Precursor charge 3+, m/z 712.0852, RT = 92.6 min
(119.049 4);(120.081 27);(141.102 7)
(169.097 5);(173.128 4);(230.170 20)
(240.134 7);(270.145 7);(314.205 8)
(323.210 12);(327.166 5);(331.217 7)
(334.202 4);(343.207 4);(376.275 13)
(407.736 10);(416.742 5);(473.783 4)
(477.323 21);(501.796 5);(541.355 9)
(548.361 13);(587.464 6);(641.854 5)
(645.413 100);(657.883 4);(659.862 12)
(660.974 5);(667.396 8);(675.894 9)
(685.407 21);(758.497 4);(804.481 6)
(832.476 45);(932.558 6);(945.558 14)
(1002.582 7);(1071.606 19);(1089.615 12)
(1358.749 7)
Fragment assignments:
376.28 y1
477.32 y2
548.36 y3
645.41 y4
323.21 y4²⁺
758.50 y5
932.56 y7
331.22 b1
541.36 b3
685.41 b5
832.48 b6
945.56 b7
1002.58 b8
1089.62 b9
314.21 y4-H2O²⁺
667.40 b5-H2O
1071.61 b9-H2O
1358.75 b12-H2O
804.48 a6
141.10 int. PA-CO
169.10 int. PA
270.15 int. PAT
120.08 imm(F)
230.17 tag ion
Candidate peptides:
- (tmt)-TPIGSFLGSLSSLPATK(tmt), firm
PTMs: a TMT 6/10/11-plex tag on the N-terminus and a TMT 6/10/11-plex tag on K17
Calculated monoisotopic mass: 2133.2451 Da
Precursor mass error: -5.3 ppm
Intensity explained: 81%
Organism: Equus caballus
Precursor neutral mass: 2133.234 Da

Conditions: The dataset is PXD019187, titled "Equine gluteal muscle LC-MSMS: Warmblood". The biological source of the sample is Equus caballus. Sample details: strain: Warmblood; material: gluteus medius muscle; mixed groups: myofibrillar myopathy and control horses in one TMT10 set; extract: RIPA buffer protein extract, tryptic peptides. Enzyme: trypsin. The measurements were made on Q Exactive HF.